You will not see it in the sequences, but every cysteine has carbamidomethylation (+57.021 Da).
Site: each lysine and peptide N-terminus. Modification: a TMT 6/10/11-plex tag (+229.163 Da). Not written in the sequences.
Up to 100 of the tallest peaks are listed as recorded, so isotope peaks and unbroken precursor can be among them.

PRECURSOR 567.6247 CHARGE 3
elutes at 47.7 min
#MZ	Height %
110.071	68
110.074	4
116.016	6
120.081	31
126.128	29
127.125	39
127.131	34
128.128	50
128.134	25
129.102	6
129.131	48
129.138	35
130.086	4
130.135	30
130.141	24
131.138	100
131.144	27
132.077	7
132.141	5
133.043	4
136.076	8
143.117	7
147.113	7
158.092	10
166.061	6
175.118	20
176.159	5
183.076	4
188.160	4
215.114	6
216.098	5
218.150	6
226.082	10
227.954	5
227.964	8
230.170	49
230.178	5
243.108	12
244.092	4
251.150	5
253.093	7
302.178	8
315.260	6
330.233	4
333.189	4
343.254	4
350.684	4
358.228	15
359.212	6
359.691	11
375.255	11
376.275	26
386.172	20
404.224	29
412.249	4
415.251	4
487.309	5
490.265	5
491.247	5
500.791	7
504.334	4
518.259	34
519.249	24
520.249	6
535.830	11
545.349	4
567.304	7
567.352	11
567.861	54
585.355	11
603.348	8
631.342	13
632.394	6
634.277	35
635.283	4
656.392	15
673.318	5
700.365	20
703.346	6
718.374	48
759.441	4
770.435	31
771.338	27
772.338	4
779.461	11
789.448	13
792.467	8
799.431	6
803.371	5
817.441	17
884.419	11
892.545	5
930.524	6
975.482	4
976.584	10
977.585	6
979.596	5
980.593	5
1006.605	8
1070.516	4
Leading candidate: QCISVLHDDATGR
How sure: high
Not ruled out: none close
Molecular formula: C67[13C]4H118N21[15N]O24S
Error: +0.5 ppm
Source protein: Serine protease ndl (ndl, P98159)
Location: 2150-2162
Species: Drosophila melanogaster
Residues whose order the peaks leave open: T11-G12
Fragment annotation:
  110.071 imm(H)
  126.128 reporter
  127.125 reporter
  127.131 reporter
  128.128 reporter
  128.134 reporter
  129.131 reporter
  129.138 reporter
  130.135 reporter
  130.141 reporter
  131.138 reporter
  131.144 reporter
  132.141 reporter iso1
  133.043 imm(C(cam))
  158.092 y1-NH3
  175.118 y1
  215.114 y2-NH3
  230.170 cleaved tag
  251.150 int LH
  253.093 int HD
  330.233 a1
  333.189 y3
  358.228 b1
  386.172 y7^2+
  404.224 y4
  490.265 a2
  518.259 b2
  519.249 y5
  520.249 y5 iso1
  603.348 a3
  631.342 b3
  634.277 y6
  635.283 y6 iso1
  700.365 b4-H2O
  718.374 b4
  771.338 y7
  772.338 y7 iso1
  789.448 a5
  799.431 b5-H2O
  817.441 b5
  884.419 y8
  930.524 b6
  1070.516 y10

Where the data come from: This sample is of Drosophila melanogaster origin. Sample conditions: material: embryos; time: 18-24 h after egg laying; extract: anti-HA immunoprecipitation; mixed conditions: BRWD3-HA IP and Oregon-R control IP, 3 replicates each. The proteins were cleaved with trypsin. Acquisition: HCD on Orbitrap Fusion.